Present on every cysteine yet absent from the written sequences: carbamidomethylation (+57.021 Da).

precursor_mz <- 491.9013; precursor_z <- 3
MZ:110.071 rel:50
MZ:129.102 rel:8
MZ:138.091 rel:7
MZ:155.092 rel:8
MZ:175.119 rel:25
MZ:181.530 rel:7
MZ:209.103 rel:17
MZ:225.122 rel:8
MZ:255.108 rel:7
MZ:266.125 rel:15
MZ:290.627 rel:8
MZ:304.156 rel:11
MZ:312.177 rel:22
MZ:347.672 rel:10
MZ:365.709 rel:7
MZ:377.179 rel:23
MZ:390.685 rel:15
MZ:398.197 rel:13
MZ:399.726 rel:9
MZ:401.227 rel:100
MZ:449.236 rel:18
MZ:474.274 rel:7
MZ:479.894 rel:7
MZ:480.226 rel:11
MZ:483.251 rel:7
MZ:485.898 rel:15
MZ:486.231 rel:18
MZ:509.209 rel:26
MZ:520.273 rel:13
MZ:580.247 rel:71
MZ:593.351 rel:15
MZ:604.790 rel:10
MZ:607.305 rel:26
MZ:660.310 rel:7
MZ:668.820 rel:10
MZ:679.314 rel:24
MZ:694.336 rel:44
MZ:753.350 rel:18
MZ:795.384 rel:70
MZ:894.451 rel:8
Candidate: HQDQAVTSSAHHR
Conf.: 99%
Precursor error: -3.3 ppm
Intensity explained: 72%
Cleavages seen: 11 of 12
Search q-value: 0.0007
From protein: Centrosomal protein of 170 kDa (CEP170, Q5SW79)
Stretches of unproven order: D3-Q4
Labelled peaks:
110.071	immonium H
175.119	y1
209.103	internal AH
225.122	y3²⁺
255.108	b4²⁺
266.125	b2
290.627	b5²⁺
304.156	y5²⁺
312.177	y2
347.672	y6²⁺
390.685	b7²⁺
398.197	y7²⁺
449.236	y3
483.251	y9²⁺
485.898	p-H2O³⁺
486.231	p-NH3³⁺
509.209	b4
520.273	y4
580.247	b5
604.790	y11²⁺
607.305	y5
660.310	y12-NH3²⁺
668.820	y12²⁺
679.314	b6
694.336	y6
795.384	y7
894.451	y8

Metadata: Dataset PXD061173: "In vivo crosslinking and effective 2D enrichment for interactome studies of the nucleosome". Derived from Homo sapiens. Conditions of this sample: strain: K562; material: whole cells; treatment: in vivo crosslinking with DSBSO; dose: 2 mM DSBSO; extract: DBCO bead affinity enrichment of crosslinked peptides, size exclusion fractionation; fraction: SEC fraction 9. The proteins were cleaved with trypsin. Fragmentation by HCD; spectra measured on Orbitrap Eclipse.